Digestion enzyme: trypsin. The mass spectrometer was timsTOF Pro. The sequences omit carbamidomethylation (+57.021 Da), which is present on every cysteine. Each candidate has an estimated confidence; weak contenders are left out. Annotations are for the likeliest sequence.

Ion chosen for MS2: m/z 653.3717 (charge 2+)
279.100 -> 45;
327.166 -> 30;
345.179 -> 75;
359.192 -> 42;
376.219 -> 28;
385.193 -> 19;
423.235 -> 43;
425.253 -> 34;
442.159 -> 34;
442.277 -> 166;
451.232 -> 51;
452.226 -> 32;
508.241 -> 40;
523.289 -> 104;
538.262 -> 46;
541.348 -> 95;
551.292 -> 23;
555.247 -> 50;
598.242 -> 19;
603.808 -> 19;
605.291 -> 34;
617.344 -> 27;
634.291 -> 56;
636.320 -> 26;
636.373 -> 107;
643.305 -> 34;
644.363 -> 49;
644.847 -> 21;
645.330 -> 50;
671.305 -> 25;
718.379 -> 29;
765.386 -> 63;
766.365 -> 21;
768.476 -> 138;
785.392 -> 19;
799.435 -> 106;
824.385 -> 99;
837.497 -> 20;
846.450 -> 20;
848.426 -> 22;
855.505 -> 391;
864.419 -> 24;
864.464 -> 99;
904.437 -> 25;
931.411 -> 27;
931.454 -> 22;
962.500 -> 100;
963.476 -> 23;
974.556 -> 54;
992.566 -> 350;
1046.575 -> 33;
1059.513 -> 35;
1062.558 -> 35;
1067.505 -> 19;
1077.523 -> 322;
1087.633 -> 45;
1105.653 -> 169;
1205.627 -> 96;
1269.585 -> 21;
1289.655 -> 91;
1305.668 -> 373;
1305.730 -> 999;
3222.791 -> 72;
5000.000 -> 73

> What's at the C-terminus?
Arginine, i.e. R.

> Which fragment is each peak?
y4 (442.277) | y5 +V (541.348) | y7 +NI (768.476) | y8 +S (855.505) | y9 +H (992.566) | y10 +I (1105.653) | b4 (451.232) | b5 +S (538.262) | b7 +NI (765.386) | b8 +V (864.464) | y4-NH3 (425.253) | y8-H2O (837.497) | y9-H2O (974.556) | y10-H2O (1087.633) | b6-H2O (634.291) | b8-H2O (846.450) | a4 (423.235) | precursor-H2O²⁺ (644.363) | precursor (1305.730) | IHSN internal (452.226)

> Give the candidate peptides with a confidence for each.
AEIHSNIVPIGR
P(correct): 0.99

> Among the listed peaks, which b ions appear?
b4, b5, b7 and b8.